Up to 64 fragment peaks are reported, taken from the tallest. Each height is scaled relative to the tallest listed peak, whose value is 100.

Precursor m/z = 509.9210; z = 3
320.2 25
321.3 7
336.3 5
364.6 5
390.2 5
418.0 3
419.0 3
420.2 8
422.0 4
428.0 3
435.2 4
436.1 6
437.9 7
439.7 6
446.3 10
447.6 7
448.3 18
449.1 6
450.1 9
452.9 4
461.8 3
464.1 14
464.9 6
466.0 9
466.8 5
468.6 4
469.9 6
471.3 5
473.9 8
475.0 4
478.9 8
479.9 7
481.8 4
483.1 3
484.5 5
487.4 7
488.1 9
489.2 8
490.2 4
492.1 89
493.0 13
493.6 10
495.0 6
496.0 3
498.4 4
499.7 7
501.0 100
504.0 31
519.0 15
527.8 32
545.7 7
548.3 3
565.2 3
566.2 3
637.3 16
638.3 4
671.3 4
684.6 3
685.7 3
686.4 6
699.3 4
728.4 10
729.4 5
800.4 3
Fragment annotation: y3 (390.2); y6 (671.3); y7 (728.4); y8^2+ (446.3); b3 (566.2); b4 (637.3); b5 (800.4); b8^2+ (501.0); b8-H2O^2+ (492.1); parent-H2O^3+ (504.0); b4 isotope (638.3); y7 isotope (729.4)
Possible peptides: {"[+304.2071]-SSSAYGGSHSQR": 0.90}
Modified residues: a TMTpro tag on the N-terminus; Theoretical neutral mass: 1526.7398 Da; Mass error: +0.9 ppm; Bonds covered: 6 of 11; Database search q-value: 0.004; Protein: Eukaryotic translation initiation factor 4G1, isoform B (eIF4G1, A8DZ29); Protein positions: 1312-1323; Organism: Drosophila melanogaster; Neutral mass: 1526.741 Da; Residues whose order the peaks leave open: S1-S3, G7-S8, S10-R12

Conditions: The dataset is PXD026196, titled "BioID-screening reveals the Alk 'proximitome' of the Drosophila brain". The sample originates from Drosophila melanogaster. Sample details: material: larval brain; extract: streptavidin pull-down of biotinylated proteins. Proteins were proteolysed with trypsin. Mass spectrometer Orbitrap Fusion Lumos, fragmentation CID. Fragment masses are of low resolution, good to about 0.5 m/z.